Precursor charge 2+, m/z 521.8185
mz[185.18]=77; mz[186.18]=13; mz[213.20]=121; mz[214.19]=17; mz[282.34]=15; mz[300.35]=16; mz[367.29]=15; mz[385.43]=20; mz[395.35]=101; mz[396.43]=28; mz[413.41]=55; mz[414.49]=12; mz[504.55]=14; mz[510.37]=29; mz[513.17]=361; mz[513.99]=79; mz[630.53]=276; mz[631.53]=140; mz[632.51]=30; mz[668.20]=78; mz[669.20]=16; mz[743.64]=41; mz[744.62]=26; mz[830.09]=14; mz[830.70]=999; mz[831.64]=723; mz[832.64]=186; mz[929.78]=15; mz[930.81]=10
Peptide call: LVSIPLSWK
Conf.: high
Calculated monoisotopic mass: 1041.6223 Da
Error: +0.2 ppm
Matched intensity: 66%
Bonds covered: 4 of 8
Precursor neutral mass: 1041.622 Da
Annotation: y5+ (630.53); y6+ (743.64); y7+ (830.70); b2+ (213.20); b3+ (300.35); b4+ (413.41); b5+ (510.37); b3-H2O+ (282.34); b4-H2O+ (395.35); a2+ (185.18); a4+ (385.43); prec-H2O++ (513.17); b4-H2O+ M+1 (396.43); b4+ M+1 (414.49); y5+ M+1 (631.53); y6+ M+1 (744.62)

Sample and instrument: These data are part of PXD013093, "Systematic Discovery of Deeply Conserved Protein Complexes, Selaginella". The biological source of the sample is Selaginella moellendorffii. Recorded for this sample: run type: fraction series; material: green tissue; extract: native protein extract, size exclusion chromatography; fraction: SEC fraction 26. Protease: trypsin. The spectra were recorded on Orbitrap Fusion Lumos. The fragment scans are low resolution (about ±0.5 m/z).